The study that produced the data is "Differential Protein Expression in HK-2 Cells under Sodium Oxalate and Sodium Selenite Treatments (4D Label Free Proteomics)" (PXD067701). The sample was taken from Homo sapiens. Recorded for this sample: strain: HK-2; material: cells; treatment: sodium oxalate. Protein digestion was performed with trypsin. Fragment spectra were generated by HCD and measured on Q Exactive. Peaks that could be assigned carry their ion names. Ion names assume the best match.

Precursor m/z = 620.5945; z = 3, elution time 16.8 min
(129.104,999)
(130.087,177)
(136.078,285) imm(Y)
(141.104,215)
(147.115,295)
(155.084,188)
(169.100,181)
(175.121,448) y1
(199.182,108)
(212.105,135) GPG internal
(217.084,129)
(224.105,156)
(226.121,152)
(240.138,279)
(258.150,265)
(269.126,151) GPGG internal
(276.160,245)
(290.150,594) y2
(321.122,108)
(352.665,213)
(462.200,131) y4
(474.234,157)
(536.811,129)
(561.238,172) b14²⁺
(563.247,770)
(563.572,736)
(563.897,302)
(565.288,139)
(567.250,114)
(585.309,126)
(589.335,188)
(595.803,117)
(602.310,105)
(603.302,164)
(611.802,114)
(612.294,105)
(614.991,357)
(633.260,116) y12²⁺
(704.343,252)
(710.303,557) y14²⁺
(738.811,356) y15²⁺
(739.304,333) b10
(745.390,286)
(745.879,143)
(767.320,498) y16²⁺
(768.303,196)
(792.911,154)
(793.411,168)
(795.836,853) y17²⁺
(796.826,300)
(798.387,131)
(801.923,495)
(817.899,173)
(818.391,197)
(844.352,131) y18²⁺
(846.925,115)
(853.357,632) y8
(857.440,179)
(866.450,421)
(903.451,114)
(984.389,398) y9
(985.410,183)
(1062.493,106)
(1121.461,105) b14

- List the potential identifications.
  DGPGGGPGGSHMGGNYGDDR - almost certain

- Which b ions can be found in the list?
  b10 and b14.

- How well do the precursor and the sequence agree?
  The m/z should be 620.5836 in theory, so the error is +17.6 ppm.

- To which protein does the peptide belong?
  RNA-binding protein FUS (FUS, P35637), residues 453 to 472.